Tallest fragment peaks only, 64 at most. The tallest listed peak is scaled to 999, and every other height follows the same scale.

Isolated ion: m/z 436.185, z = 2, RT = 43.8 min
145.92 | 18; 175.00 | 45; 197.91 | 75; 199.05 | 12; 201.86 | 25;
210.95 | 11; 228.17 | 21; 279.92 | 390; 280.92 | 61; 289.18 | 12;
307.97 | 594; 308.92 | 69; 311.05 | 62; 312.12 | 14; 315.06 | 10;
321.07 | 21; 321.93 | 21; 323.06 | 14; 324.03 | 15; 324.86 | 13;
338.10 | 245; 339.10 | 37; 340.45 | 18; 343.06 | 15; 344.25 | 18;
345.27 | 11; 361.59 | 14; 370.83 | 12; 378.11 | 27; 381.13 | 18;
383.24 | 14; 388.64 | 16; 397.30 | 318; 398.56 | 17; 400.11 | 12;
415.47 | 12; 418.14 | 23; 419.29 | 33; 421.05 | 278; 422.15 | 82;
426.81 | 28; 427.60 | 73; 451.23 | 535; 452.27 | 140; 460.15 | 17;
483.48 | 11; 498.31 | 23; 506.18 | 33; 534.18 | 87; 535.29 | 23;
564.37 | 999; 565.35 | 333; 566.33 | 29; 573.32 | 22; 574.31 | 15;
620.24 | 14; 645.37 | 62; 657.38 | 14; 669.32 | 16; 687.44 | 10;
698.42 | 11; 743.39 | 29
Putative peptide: SPHEDMR (low)
Observed mass: 870.355 Da
Interpreted peaks: 175.00 -> y1, 321.93 -> b3, 421.05 -> y3, 422.15 -> y3 iso1, 451.23 -> b4, 452.27 -> b4 iso1

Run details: Sample origin: Homo sapiens. Proteolysis: trypsin. Precursors were fragmented using CID; instrument: LTQ Orbitrap Velos. Fragment masses are of low resolution, good to about 0.5 m/z.